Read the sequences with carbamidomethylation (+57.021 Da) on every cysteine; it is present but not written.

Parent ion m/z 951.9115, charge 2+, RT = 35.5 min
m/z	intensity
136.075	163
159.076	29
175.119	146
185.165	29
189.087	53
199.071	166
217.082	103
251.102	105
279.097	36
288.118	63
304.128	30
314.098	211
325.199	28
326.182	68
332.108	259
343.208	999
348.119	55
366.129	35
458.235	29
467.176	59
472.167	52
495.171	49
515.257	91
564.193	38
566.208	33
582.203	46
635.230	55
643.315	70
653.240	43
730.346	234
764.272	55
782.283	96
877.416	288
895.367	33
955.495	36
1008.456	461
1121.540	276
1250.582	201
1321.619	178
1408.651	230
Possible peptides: {"DTDYSAEIMFSQGDPAR": 0.99}
Modifications: none; Chemical formula: C80H119N21O31S; Monoisotopic mass: 1901.8102 Da; Error: -0.9 ppm; Bonds covered: 14 of 16; Protein match: Periplasmic sugar-binding protein (rbsB, B5Y8T2); Position in protein: 60-76; Species: Coprothermobacter proteolyticus; Neutral mass: 1901.808 Da; Stretches of unproven order: D1-T2, P15-A16
Fragment assignments:
343.21  y(3)
1008.46  y(9)
877.42  y(8)
1121.54  y(10)
332.11  b(3)
730.35  y(7)
1408.65  y(13)
314.10  b(3)-18
1250.58  y(11)
1321.62  y(12)
199.07  b(2)-18
136.08  immonium Y
175.12  y(1)
251.10  int YS
217.08  b(2)
782.28  b(7)
515.26  y(5)
643.32  y(6)
326.18  y(3)-17
288.12  int SAE
467.18  a(4)
635.23  b(6)-18
764.27  b(7)-18
348.12  int DYS-18
189.09  a(2)
495.17  b(4)
582.20  b(5)
653.24  b(6)
564.19  b(5)-18
279.10  int DY
366.13  int DYS
895.37  b(8)
159.08  int SA
458.24  y(4)
325.20  y(3)-18

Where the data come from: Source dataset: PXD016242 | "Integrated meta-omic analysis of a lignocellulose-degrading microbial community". Sample details: organism: SEM1b microbial consortium (Ruminiclostridium thermocellum, Coprothermobacter proteolyticus, Methanothermobacter thermautotrophicus and others); material: cells from culture; medium: spruce cellulose medium; time: 13 h. The protease here was trypsin. Precursors were fragmented using HCD; instrument: Q Exactive.